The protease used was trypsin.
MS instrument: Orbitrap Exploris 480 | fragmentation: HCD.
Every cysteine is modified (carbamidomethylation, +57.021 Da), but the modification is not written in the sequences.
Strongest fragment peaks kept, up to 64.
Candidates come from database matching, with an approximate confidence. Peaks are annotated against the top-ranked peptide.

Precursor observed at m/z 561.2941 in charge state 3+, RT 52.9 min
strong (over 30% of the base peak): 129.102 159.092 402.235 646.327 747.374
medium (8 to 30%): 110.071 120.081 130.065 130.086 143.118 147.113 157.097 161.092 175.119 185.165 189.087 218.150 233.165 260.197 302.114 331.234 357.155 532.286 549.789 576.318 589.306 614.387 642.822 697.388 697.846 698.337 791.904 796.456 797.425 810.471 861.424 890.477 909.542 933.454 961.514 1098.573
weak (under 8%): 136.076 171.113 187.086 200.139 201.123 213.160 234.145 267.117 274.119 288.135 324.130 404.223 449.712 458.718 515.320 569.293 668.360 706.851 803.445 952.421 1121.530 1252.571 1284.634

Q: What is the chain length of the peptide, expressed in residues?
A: Residues: 17.

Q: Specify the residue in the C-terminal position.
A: It is lysine (K).

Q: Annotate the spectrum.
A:
| m/z | ion |
|---|---|
| 147.113 | y1 |
| 218.150 | y2 |
| 331.234 | y3 |
| 576.318 | y6 |
| 803.445 | y8 |
| 890.477 | y9 |
| 961.514 | y10 |
| 1098.573 | y11 |
| 549.789 | y11^2+ |
| 1284.634 | y13 |
| 642.822 | y13^2+ |
| 706.851 | y14^2+ |
| 791.904 | y16^2+ |
| 157.097 | b2 |
| 130.086 | y1-NH3 |
| 200.139 | y2-H2O |
| 201.123 | y2-NH3 |
| 697.846 | y14-H2O^2+ |
| 698.337 | y14-NH3^2+ |
| 861.424 | b9-H2O |
| 129.102 | a2 |
| 324.130 | GEH internal |
| 110.071 | imm(H) |

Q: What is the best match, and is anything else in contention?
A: VGIQGEHASNLGGMLAK - near certain, 99%

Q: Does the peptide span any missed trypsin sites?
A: No, none.

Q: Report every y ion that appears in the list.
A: y1, y2, y3, y6, y8, y9, y10, y11, y13, y14 and y16.